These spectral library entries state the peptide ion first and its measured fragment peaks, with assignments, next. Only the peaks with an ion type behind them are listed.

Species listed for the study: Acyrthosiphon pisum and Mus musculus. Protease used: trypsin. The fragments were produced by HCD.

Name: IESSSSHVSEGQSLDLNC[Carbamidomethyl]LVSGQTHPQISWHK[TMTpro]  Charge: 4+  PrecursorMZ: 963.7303
110.07 63.0 "immonium H", 173.13 18.2 "int SL-CO", 186.09 9.0 "int GQ", 201.12 23.3 "int SL", 215.14 41.8 "a2", 226.12 9.7 "int PQ", 228.13 9.4 "int LN", 229.12 10.7 "int LD",
243.13 37.9 "b2", 246.13 12.5 "int C[Carbamidomethyl]L-CO", 274.12 9.9 "int C[Carbamidomethyl]L", 275.08 20.1 "int NC[Carbamidomethyl]", 294.69 14.2 "y2^2+", 305.21 17.9 "intact tag", 316.15 16.8 "int VSE", 388.17 15.7 "int LNC[Carbamidomethyl]",
451.32 73.3 "y1", 588.38 51.7 "y2", 600.35 30.3 "y7^2+", 600.85 32.9 "y7^2+ 13C", 668.88 14.3 "y8^2+", 700.33 8.7 "a7", 710.31 9.9 "b7-H2O", 719.40 11.5 "y9^2+",
719.90 15.0 "y9^2+ 13C", 728.32 24.4 "b7", 763.84 9.6 "b15-NH3^2+", 772.35 13.0 "b15^2+", 772.85 14.6 "b15^2+ 13C", 774.46 15.2 "y3", 799.40 7.6 "a8", 811.94 22.4 "y11^2+",
812.44 39.1 "y11^2+ 13C", 827.39 35.9 "b8", 855.46 56.6 "y12^2+", 855.96 97.2 "y12^2+ 13C", 861.49 33.6 "y4", 904.99 48.2 "y13^2+", 905.49 74.2 "y13^2+ 13C", 914.42 13.3 "b9",
961.53 18.8 "y14^2+", 962.03 35.5 "y14^2+ 13C", 974.58 11.3 "y5", 1025.45 8.3 "b10-H2O", 1041.55 7.7 "y15^2+", 1043.47 15.6 "b10", 1044.47 16.0 "b10 13C", 1098.57 10.4 "y16^2+",
1099.07 16.4 "y16^2+ 13C", 1099.57 26.5 "y16^2+ 13C2", 1100.48 10.9 "b11", 1199.69 100.0 "y7", 1228.54 21.0 "b12", 1229.55 21.8 "b12 13C", 1297.56 9.6 "b13-H2O", 1298.57 11.3 "b13-H2O 13C",
1315.58 11.5 "b13", 1316.58 13.4 "b13 13C", 1543.69 16.7 "b15", 1544.69 23.6 "b15 13C"
Probability correct: 99%

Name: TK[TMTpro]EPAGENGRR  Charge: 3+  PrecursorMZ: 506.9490
112.09 21.2 "immonium R-NH3", 157.11 8.6 "y1-H2O", 158.09 12.6 "y1-NH3", 175.12 65.8 "y1", 251.65 14.8 "y4^2+", 305.21 31.7 "intact tag", 344.68 6.3 "y6^2+", 380.20 6.2 "y7^2+",
420.21 18.4 "y8-NH3^2+", 428.72 100.0 "y8^2+", 485.26 11.1 "y4-NH3", 493.24 7.1 "y9^2+", 502.29 6.6 "y4", 534.36 52.8 "b2", 635.40 15.0 "a3", 663.40 55.9 "b3",
671.32 29.8 "y6-NH3", 688.35 18.2 "y6", 742.36 23.8 "y7-NH3", 759.38 15.4 "y7", 839.41 48.7 "y8-NH3", 856.44 44.6 "y8", 968.46 16.7 "y9-NH3", 985.48 7.0 "y9"
Probability correct: 99%

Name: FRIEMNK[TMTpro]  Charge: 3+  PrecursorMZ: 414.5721
112.09 2.9 "immonium R-NH3", 120.08 29.9 "immonium F", 273.66 2.6 "b4^2+", 287.15 36.2 "b2-NH3", 304.18 29.1 "b2", 305.21 45.4 "intact tag", 389.27 8.1 "a3", 400.23 3.7 "b3-NH3",
417.26 10.9 "b3", 451.32 59.7 "y1", 518.31 40.1 "a4", 529.28 3.1 "b4-NH3", 546.30 100.0 "b4", 548.34 20.0 "y2-NH3", 565.36 25.4 "y2", 649.35 17.4 "a5",
659.33 3.8 "b5-H2O", 677.34 21.9 "b5", 679.38 3.3 "y3-NH3", 696.40 2.2 "y3", 791.39 2.7 "b6"
Probability correct: 95%

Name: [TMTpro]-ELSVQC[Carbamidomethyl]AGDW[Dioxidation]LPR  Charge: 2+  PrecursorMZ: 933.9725
112.09 4.8 "immonium R-NH3", 158.09 5.2 "y1-NH3", 175.12 21.5 "y1", 187.11 3.4 "int SV", 244.09 3.1 "int AGD", 255.15 28.8 "y2-NH3", 272.17 25.3 "y2", 289.10 3.4 "int QC[Carbamidomethyl]",
305.21 15.0 "intact tag", 368.23 3.1 "y3-NH3", 385.26 11.8 "y3", 391.13 5.0 "int GDW[Dioxidation]", 406.26 11.2 "a1", 434.26 49.6 "b1", 519.35 5.8 "a2", 547.34 24.0 "b2",
586.30 100.0 "y4-NH3", 603.33 88.4 "y4", 606.38 3.9 "a3", 616.36 6.2 "b3-H2O", 634.37 30.8 "b3", 700.34 3.9 "y5-H2O", 701.33 3.4 "y5-NH3", 705.45 6.8 "a4",
715.43 9.7 "b4-H2O", 718.35 4.9 "y5", 733.44 25.9 "b4", 775.37 9.7 "y6", 833.50 3.1 "a5", 846.41 12.5 "y7", 861.50 27.0 "b5", 924.97 9.5 "parent-H2O^2+",
993.54 4.0 "a6", 1006.44 18.7 "y8", 1021.53 11.5 "b6", 1092.57 8.5 "b7", 1116.49 3.9 "y9-H2O", 1117.47 8.3 "y9-NH3", 1134.50 21.4 "y9", 1233.57 16.3 "y10",
1264.62 20.5 "b9", 1320.60 34.6 "y11", 1433.69 47.8 "y12", 1454.69 2.9 "a10", 1482.69 10.2 "b10", 1567.77 2.9 "a11", 1595.77 4.5 "b11"
Probability correct: 90%

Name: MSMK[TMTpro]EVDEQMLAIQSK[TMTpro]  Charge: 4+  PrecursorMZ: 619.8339
157.13 8.0 "int LA-CO", 185.13 4.0 "int LA", 191.09 6.6 "a2", 201.07 2.5 "b2-H2O", 217.08 2.6 "int DE-CO", 217.14 3.5 "int ML-CO", 219.08 7.2 "b2", 226.16 3.9 "y1^2+",
240.10 4.5 "int EQ-H2O", 242.15 5.1 "int IQ", 245.08 9.7 "int DE", 245.13 3.1 "int ML", 258.11 6.5 "int EQ", 260.11 3.4 "int QM", 269.68 6.9 "y2^2+", 305.21 14.8 "intact tag",
316.17 2.9 "int MLA", 324.70 18.9 "y3-H2O^2+", 332.11 3.5 "b3-H2O", 344.15 3.2 "int EVD", 355.13 3.6 "int DEQ-H2O", 373.14 19.6 "int DEQ", 391.71 3.2 "b4^2+", 451.32 50.2 "y1",
456.24 4.3 "b5^2+", 472.20 3.3 "int VDEQ", 504.18 7.7 "int DEQM", 505.77 4.8 "b6^2+", 520.34 4.4 "y2-H2O", 538.35 100.0 "y2", 562.35 10.0 "int K[TMTpro]E", 563.28 6.9 "b7^2+",
564.35 6.5 "int MK[TMTpro]", 627.81 7.1 "b8^2+", 648.40 10.7 "y3-H2O", 649.38 31.0 "y3-NH3", 651.38 14.7 "int SMK[TMTpro]", 661.42 5.9 "int K[TMTpro]EV", 666.41 46.4 "y3", 682.83 7.6 "b9-H2O^2+",
691.83 28.7 "b9^2+", 693.39 7.2 "int MK[TMTpro]E", 748.34 3.5 "b10-H2O^2+", 757.36 14.0 "b10^2+", 761.48 2.5 "y4-H2O", 776.45 6.2 "int K[TMTpro]EVD", 779.49 9.4 "y4", 780.43 15.5 "int SMK[TMTpro]E",
782.42 10.5 "b4", 792.46 4.2 "int MK[TMTpro]EV", 833.51 3.0 "y5-NH3", 850.53 5.5 "y5", 911.47 13.8 "b5", 1010.53 12.9 "b6", 1125.56 6.1 "b7", 1254.60 4.5 "b8",
1382.66 2.3 "b9"
Probability correct: 99%